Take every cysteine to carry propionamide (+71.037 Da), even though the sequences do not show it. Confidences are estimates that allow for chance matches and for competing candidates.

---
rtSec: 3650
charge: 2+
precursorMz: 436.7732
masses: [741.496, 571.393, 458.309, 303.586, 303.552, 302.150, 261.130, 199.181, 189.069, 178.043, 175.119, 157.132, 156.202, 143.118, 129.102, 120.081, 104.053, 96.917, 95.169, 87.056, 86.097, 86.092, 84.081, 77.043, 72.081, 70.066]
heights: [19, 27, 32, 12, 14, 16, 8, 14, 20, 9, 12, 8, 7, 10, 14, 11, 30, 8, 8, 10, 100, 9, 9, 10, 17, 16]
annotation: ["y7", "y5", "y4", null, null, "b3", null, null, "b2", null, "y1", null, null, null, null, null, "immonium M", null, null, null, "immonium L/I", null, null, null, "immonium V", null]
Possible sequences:
1. MGLLAVLR | 99%
Chemical formula: C39H73N11O9S | Calculated mass: 871.5313 Da | Explained intensity: 61% | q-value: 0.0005

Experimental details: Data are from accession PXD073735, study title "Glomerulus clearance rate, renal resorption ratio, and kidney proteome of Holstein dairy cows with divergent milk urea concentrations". Sample from Bos taurus. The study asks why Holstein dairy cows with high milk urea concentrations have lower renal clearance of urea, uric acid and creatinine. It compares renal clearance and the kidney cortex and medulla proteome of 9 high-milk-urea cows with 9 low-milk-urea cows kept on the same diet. The sample: strain: German Holstein; material: kidney cortex and medulla; medium: total mixed ration, 15% crude protein. Digestion of the proteins employed trypsin. Source instrument: Q Exactive HF.